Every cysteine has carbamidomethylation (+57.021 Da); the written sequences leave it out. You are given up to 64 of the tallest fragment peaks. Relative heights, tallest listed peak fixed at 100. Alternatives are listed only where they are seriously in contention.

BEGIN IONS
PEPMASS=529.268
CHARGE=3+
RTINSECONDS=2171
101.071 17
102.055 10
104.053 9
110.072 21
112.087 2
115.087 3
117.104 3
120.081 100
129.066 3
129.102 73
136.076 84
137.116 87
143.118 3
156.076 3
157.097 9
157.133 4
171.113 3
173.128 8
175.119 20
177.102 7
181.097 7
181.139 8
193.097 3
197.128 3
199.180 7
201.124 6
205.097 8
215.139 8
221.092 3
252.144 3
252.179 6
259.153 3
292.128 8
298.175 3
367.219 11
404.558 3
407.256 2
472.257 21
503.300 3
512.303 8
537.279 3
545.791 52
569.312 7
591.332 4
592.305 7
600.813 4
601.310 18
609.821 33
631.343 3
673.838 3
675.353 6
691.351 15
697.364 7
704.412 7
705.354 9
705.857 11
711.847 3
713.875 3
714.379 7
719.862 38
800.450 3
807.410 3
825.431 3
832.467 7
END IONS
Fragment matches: 175.119 [y1+ +R] | 472.257 [y8++] | 545.791 [y9++ +F] | 609.821 [y10++ +Q] | 691.351 [y11++ +Y] | 719.862 [y12++ +G] | 205.097 [b2+ +FG] | 569.312 [y5-NH3+] | 825.431 [y7-NH3+] | 537.279 [y9-NH3++] | 600.813 [y10-H2O++] | 601.310 [y10-NH3++] | 177.102 [a2+] | 193.097 [int GY-CO] | 221.092 [int GY] | 292.128 [int YQ] | 101.071 [imm Q] | 112.087 [imm R-NH3] | 120.081 [imm F] | 136.076 [imm Y]
Sequences that fit:
1. FGYQFTQQGPRTR (near certain, 99%)
Share of listed intensity explained: 53%
Bonds covered: 6 of 12
From protein: Tropomodulin-3 (TMOD3, Q9NYL9)
Organism: Homo sapiens
Order not shown by the fragments: T6-T12

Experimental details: The specimen is from Homo sapiens. Recorded for this sample: strain: MCF-7; material: cell lysate; method: SILAC, Q Exactive; silac pair: MCF-7 vs MCF-7 control. Cleavage enzyme: trypsin. The data were collected using HCD fragmentation.